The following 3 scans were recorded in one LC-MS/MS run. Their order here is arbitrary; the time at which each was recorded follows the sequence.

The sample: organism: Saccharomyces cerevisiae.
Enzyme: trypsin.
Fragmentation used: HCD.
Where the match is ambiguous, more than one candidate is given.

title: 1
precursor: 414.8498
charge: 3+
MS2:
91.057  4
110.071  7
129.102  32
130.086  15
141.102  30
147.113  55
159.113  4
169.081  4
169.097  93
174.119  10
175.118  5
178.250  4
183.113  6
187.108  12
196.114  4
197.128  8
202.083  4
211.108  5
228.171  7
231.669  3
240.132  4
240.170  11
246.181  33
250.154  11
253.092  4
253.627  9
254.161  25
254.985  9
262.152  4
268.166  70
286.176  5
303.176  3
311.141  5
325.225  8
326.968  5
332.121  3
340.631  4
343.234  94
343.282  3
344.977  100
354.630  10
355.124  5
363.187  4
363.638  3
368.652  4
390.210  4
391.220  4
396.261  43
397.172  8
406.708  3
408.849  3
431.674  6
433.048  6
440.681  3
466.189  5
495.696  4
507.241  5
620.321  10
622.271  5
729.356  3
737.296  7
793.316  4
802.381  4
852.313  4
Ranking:
* RPHDDDGSSEK	0.99
Peak annotations: 110.071 immonium H; 129.102 y1-H2O; 130.086 y1-NH3; 147.113 y1; 187.108 b3-H2O++; 196.114 b3++; 253.627 b4++; 254.161 b2; 311.141 b5++; 363.187 y3; 368.652 b6++; 391.220 b3; 408.849 precursor-H2O+++; 431.674 b8-H2O++; 440.681 b8++; 507.241 y5; 622.271 y6; 737.296 y7; 793.316 b7; 852.313 y8
Elution time: 22.8 minutes

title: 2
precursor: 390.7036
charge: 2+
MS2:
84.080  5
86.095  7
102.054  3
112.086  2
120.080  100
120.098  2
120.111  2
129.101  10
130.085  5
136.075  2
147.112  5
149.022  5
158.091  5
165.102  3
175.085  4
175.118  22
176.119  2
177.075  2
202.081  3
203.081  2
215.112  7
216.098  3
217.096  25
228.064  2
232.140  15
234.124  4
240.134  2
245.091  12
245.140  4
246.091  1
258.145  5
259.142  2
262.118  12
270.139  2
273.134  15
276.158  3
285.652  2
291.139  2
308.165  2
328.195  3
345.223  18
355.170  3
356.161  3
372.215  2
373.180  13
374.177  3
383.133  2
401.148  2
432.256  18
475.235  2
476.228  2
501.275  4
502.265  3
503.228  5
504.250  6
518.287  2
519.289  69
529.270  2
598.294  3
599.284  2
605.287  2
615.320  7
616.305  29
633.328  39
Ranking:
* FNSSIGR	0.99
Peak annotations: 86.095 immonium L/I; 112.086 immonium R-NH3; 120.080 immonium F; 158.091 y1-NH3; 175.118 y1; 176.119 y1 13C; 202.081 internal NS; 215.112 y2-NH3; 232.140 y2; 234.124 a2; 240.134 internal SIG-H2O; 245.091 b2-NH3; 258.145 internal SIG; 262.118 b2; 308.165 y6-H2O++; 328.195 y3-NH3; 345.223 y3; 432.256 y4; 501.275 y5-H2O; 502.265 y5-NH3; 519.289 y5; 615.320 y6-H2O; 616.305 y6-NH3; 633.328 y6
Elution time: 52.5 minutes

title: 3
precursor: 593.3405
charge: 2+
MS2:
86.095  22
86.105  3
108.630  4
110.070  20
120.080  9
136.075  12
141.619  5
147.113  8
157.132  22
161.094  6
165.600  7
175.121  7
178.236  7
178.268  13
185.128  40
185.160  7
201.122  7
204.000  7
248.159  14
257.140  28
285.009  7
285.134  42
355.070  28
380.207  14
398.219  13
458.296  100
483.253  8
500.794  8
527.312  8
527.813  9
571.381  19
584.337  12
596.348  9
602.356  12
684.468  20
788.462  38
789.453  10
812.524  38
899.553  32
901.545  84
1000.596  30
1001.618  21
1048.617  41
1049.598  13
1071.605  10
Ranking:
* HFISVILNSR	0.99
Peak annotations: 86.095 immonium L/I; 110.070 immonium H; 120.080 immonium F; 175.121 y1; 257.140 a2; 285.134 b2; 380.207 b3-H2O; 398.219 b3; 584.337 precursor-H2O++; 602.356 y5; 788.462 y7; 901.545 y8; 1048.617 y9
Elution time: 81.5 minutes